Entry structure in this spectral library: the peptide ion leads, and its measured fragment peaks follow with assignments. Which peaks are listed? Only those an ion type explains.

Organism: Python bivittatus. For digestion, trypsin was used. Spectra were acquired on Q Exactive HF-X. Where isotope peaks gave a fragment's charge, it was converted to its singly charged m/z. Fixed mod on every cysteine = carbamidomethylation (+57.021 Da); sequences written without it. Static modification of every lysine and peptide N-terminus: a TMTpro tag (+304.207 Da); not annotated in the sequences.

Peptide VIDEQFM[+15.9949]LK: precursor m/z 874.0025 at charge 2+
120.0810 : 68 = imm F
305.2144 : 364 = whole tag
376.2879 : 399 = a1
404.2829 : 1000 = b1
451.3200 : 724 = y1
489.3723 : 52 = a2
517.3671 : 382 = b2
564.4041 : 342 = y2
632.3940 : 697 = b3
647.4415 : 328 = y3-CH4SO
711.4391 : 99 = y3
733.4415 : 65 = a4
761.4362 : 342 = b4
794.5100 : 281 = y4-CH4SO
861.5004 : 93 = a5
889.4954 : 502 = b5
922.5681 : 116 = y5-CH4SO
986.5683 : 47 = y5
1008.5688 : 347 = a6
1036.5637 : 417 = b6
1051.6104 : 249 = y6-CH4SO
1115.6094 : 107 = y6
1119.6012 : 342 = b7-CH4SO
1166.6383 : 199 = y7-CH4SO
1183.5991 : 148 = b7
1230.6342 : 85 = y7
1232.6851 : 175 = b8-CH4SO
1279.7231 : 284 = y8-CH4SO
1296.6842 : 83 = b8
1343.7190 : 121 = y8
1746.9978 : 890 = p
P(correct): 99%

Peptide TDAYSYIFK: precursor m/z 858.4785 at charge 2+
120.0809 : 14 = imm F
136.0756 : 52 = imm Y
251.1026 : 11 = internal-YS
305.2143 : 125 = whole tag
364.1870 : 12 = internal-SYI
378.2664 : 23 = a1
406.2620 : 106 = b1
451.3197 : 349 = y1
521.2889 : 374 = b2
564.3308 : 23 = a3
592.3261 : 198 = b3
598.3881 : 430 = y2
711.4718 : 209 = y3
727.3938 : 85 = a4
755.3893 : 236 = b4
814.4267 : 27 = a5
824.4106 : 97 = b5-H2O
842.4211 : 238 = b5
874.5359 : 134 = y4
961.5668 : 182 = y5
977.4891 : 114 = a6
987.4734 : 172 = b6-H2O
1005.4844 : 333 = b6
1090.5737 : 50 = a7
1118.5681 : 330 = b7
1124.6316 : 83 = y6
1195.6677 : 128 = y7
1237.6447 : 26 = a8
1265.6370 : 141 = b8
1310.6947 : 53 = y8
1715.9491 : 1000 = p
P(correct): 99%

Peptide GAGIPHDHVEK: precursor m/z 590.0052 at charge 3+
110.0715 : 348 = imm H
207.1239 : 87 = internal-PH-CO
209.1395 : 84 = internal-HV-CO
225.0979 : 55 = internal-HD-CO
235.1187 : 201 = internal-PH
237.1343 : 73 = internal-HV
253.0929 : 216 = internal-HD
305.2141 : 90 = whole tag
350.1455 : 215 = internal-PHD
352.1613 : 45 = internal-DHV
362.2353 : 36 = b1
433.2727 : 57 = b2
451.3195 : 254 = y1
487.2055 : 88 = internal-PHDH
490.2941 : 463 = b3
562.3516 : 69 = y2-H2O
575.3835 : 340 = a4
580.3624 : 572 = y2
586.2720 : 87 = internal-PHDHV
603.3783 : 1000 = b4
679.4305 : 357 = y3
700.4318 : 32 = b5
715.3149 : 60 = internal-PHDHVE
809.4957 : 63 = a6
816.4893 : 373 = y4
837.4890 : 138 = b6
931.5164 : 166 = y5
952.5165 : 381 = b7
1061.5803 : 252 = a8
1068.5753 : 95 = y6
1089.5751 : 259 = b8
1147.6167 : 53 = y7-H2O
1160.6479 : 97 = a9
1165.6274 : 421 = y7
1188.6429 : 86 = b9
1317.6847 : 68 = b10
1767.9978 : 404 = p
P(correct): 99%